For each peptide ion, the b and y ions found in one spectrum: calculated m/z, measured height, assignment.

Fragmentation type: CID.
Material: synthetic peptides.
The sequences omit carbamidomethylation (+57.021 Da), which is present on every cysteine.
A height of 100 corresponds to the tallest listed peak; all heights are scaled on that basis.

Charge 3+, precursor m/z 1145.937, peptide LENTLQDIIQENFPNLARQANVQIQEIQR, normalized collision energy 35
337.185 1 y5^2
357.177 1 b3
393.727 1 y6^2
416.262 2 y3
458.225 3 b4
507.291 1 y8^2
545.304 3 y4
564.312 1 y9^2
571.309 4 b5
673.363 7 y5
699.367 3 b6
741.910 20 y12^2
777.429 21 y13^2
786.447 9 y6
814.394 5 b7
833.971 3 y14^2
890.992 6 y15^2
914.505 19 y7
927.478 9 b8
939.519 66 y16^2
1013.574 50 y8
1040.562 9 b9
1055.550 4 b18^2
1070.074 46 y18^2
1119.579 3 b19^2
1127.617 10 y9
1134.596 32 y19^2
1155.098 1 b20^2
1168.621 3 b10
1198.625 98 y20^2
1198.654 98 y10
1212.119 4 b21^2
1255.167 100 y21^2
1261.654 15 b22^2
1297.663 5 b11
1326.712 6 y11
1369.223 73 y23^2
1411.706 5 b12
1446.254 4 b25^2
1482.814 1 y12
1558.775 18 b13
1567.318 1 b27^2
1597.339 10 y27^2
1655.828 1 b14
1661.861 1 y28^2
1769.870 1 b15
1882.954 3 b16
1953.992 2 b17

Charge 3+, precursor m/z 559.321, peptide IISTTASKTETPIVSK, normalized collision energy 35
167.110 1 y3^2
227.175 8 b2
234.145 1 y2
272.179 1 y5^2
314.207 1 b3
322.703 1 y6^2
333.213 1 y3
387.224 1 y7^2
415.255 1 b4
437.748 1 y8^2
446.297 1 y4
452.261 1 b9^2
501.795 3 y9^2
516.303 3 b5
516.782 3 b10^2
543.350 5 y5
545.311 6 y10^2
567.306 1 b11^2
580.830 2 y11^2
587.340 1 b6
631.354 2 y12^2
644.398 3 y6
672.374 1 b13^2
674.372 1 b7
681.877 5 y13^2
721.909 1 b14^2
725.393 100 y14^2
773.440 2 y7
781.935 6 y15^2
802.467 1 b8
874.488 1 y8
903.515 1 b9
1002.583 1 y9
1032.557 1 b10
1089.615 1 y10
1133.605 1 b11

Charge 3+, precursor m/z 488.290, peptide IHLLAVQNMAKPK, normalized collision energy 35
147.113 1 y1
182.621 1 b3^2
222.152 1 y4^2
239.163 1 b4^2
244.166 6 y2
251.150 16 b2
274.681 1 b5^2
287.673 1 y5^2
324.216 3 b6^2
344.694 2 y6^2
364.234 6 b3
372.261 2 y3
388.245 3 b7^2
408.723 4 y7^2
443.298 20 y4
445.266 8 b8^2
458.258 4 y8^2
477.318 5 b4
493.776 2 y9^2
510.787 3 b9^2
546.305 1 b10^2
548.355 12 b5
550.318 15 y10^2
574.338 8 y5
606.860 100 y11^2
610.353 1 b11^2
647.424 14 b6
658.879 1 b12^2
675.390 11 y12^2
688.381 19 y6
775.482 3 b7
816.440 2 y7
889.525 4 b8
915.508 1 y8
986.545 1 y9
1020.566 1 b9
1091.603 1 b10
1099.629 1 y10

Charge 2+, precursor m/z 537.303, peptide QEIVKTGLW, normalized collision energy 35
205.097 28 y1
258.108 9 b2
318.181 5 y2
350.205 1 b6^2
352.211 1 y6^2
371.193 8 b3
375.203 3 y3
408.753 18 y7^2
435.258 4 b8^2
470.261 4 b4
473.274 1 y8^2
476.250 23 y4
598.356 1 b5
604.345 100 y5
699.404 1 b6
703.414 35 y6
756.425 1 b7
816.498 18 y7
869.509 13 b8
945.540 1 y8

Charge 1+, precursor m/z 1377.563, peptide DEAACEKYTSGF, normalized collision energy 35
387.151 1 b4
411.187 1 y4
547.182 5 b5
574.251 1 y5
676.224 16 b6
702.346 23 y6
804.319 16 b7
831.388 9 y7
967.383 100 b8
991.419 17 y8
1062.456 12 y9
1068.430 49 b9
1133.493 25 y10
1155.462 39 b10
1212.484 18 b11
1262.536 40 y11

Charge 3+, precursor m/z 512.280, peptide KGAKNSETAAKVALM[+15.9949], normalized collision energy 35
166.053 16 y1
186.124 1 b2
193.132 1 b4^2
250.153 1 b5^2
257.161 3 b3
279.137 14 y2
289.173 1 y5^2
350.174 5 y3
358.190 7 b7^2
360.210 2 y7^2
385.256 5 b4
408.714 7 b8^2
410.733 6 y8^2
444.233 9 b9^2
449.243 6 y4
475.255 9 y9^2
479.751 29 b10^2
499.299 12 b5
518.771 1 y10^2
543.799 8 b11^2
575.792 2 y11^2
577.338 12 y5
586.331 5 b6
593.333 8 b12^2
628.852 34 b13^2
639.840 8 y12^2
648.375 34 y6
675.358 11 y13^2
685.394 100 b14^2
703.869 81 y14^2
715.373 8 b7
719.412 24 y7
816.421 2 b8
820.460 12 y8
887.458 1 b9
949.502 1 y9
958.495 3 b10
1036.534 1 y10
1086.590 1 b11
1150.577 1 y11
1185.659 1 b12

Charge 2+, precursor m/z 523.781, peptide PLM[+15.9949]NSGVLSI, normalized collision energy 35
211.144 1 b2
219.134 48 y2
332.218 29 y3
358.180 7 b3
431.286 5 y4
472.222 4 b4
488.308 8 y5
559.254 7 b5
575.340 3 y6
616.276 4 b6
689.383 6 y7
715.344 50 b7
828.428 100 b8
836.418 1 y8
915.460 31 b9

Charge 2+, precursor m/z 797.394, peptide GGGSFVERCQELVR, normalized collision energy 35
259.104 2 b4
274.187 8 y2
387.271 48 y3
395.696 1 b8^2
406.172 5 b5
475.711 2 b9^2
480.756 100 y7^2
505.241 4 b6
516.314 12 y4
539.740 3 b10^2
545.277 4 y8^2
594.811 13 y9^2
604.262 14 b11^2
634.283 6 b7
644.373 18 y5
660.804 10 b12^2
668.346 11 y10^2
710.338 6 b13^2
711.862 8 y11^2
740.372 18 y12^2
768.883 11 y13^2
790.384 20 b8
804.403 42 y6
950.415 11 b9
960.504 10 y7
1078.474 21 b10
1089.547 2 y8
1188.615 1 y9
1207.516 86 b11
1320.600 35 b12
1419.669 69 b13

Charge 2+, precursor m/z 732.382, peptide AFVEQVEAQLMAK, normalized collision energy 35
218.150 10 y2
219.113 6 b2
318.181 10 b3
331.189 2 y6^2
349.190 28 y3
445.244 2 y8^2
447.224 13 b4
462.274 39 y4
509.273 4 y9^2
573.795 11 y10^2
575.282 23 b5
590.333 31 y5
623.329 35 y11^2
661.370 44 y6
674.351 53 b6
696.863 8 y12^2
790.413 100 y7
803.393 25 b7
874.430 21 b8
889.481 55 y8
1002.489 29 b9
1017.540 38 y9
1115.573 42 b10
1146.582 39 y10
1245.651 13 y11
1246.614 55 b11
1317.651 27 b12